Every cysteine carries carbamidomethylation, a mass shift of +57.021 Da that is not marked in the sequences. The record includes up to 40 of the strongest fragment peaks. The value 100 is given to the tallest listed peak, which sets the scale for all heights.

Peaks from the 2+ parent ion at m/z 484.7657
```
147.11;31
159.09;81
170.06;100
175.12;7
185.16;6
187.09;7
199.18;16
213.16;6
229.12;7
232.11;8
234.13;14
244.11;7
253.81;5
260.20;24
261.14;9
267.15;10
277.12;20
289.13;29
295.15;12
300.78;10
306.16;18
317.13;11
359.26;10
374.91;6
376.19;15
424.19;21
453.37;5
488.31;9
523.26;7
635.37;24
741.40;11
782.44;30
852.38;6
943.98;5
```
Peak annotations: 147.11 -> y1 | 159.09 -> immonium W | 260.20 -> y2 | 306.16 -> a2 | 359.26 -> y3 | 376.19 -> internal FEV | 424.19 -> internal FFE | 488.31 -> y4 | 523.26 -> internal FFEV | 635.37 -> y5 | 782.44 -> y6
Putative IDs:
* WFFEVLK (very strong, 99%)
Modified residues: none; Formula: C51H69N9O10; Monoisotopic mass: 967.5167 Da; Precursor error: +0.1 ppm; Backbone bonds with an ion: 6 of 6; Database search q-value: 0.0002; Observed mass: 967.517 Da

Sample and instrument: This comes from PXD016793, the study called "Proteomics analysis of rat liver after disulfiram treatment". organism=Rattus norvegicus. Proteins were subjected to digestion with trypsin. Mass spectrometer: Q Exactive. Fragmentation method: HCD.